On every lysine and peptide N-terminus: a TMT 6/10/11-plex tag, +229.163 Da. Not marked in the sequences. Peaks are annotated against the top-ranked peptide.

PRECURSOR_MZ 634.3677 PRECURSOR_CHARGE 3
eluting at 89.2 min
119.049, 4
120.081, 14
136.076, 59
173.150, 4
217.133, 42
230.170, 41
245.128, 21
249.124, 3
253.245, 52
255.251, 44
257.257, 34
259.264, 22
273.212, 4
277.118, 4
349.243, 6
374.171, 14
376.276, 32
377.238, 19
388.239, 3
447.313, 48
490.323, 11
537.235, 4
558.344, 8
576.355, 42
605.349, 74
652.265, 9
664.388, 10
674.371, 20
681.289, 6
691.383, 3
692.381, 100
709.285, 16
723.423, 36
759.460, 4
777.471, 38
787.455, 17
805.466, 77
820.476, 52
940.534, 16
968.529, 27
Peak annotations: 376.276: y1 +K, 447.313: y2 +A, 576.355: y3 +E, 723.423: y4 +F, 820.476: y5 +P, 377.238: b1 +F, 490.323: b2 +L, 605.349: b3 +D, 692.381: b4 +S, 805.466: b5 +L, 968.529: b6 +Y, 558.344: y3-H2O, 674.371: b4-H2O, 787.455: b5-H2O, 349.243: a1, 664.388: a4, 777.471: a5, 940.534: a6, 217.133: int(PF-CO), 245.128: int(PF), 249.124: int(FE-CO), 277.118: int(FE), 374.171: int(PFE), 120.081: imm. F, 136.076: imm. Y, 230.170: intact tag
Sequence: FLDSLYLPFEAK, 0.99
PTMs: only the fixed ones
Elemental formula: C87[13C]8H143N15[15N]2O23
Monoisotopic mass: 1900.0752 Da
Precursor error: +3.2 ppm
Matched intensity: 80%
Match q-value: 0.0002
Order not shown by the fragments: none

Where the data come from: The biological source of the sample is Lathyrus oleraceus subsp. oleraceus. Protein digestion was performed with trypsin. Mass spectrometer used: Q Exactive.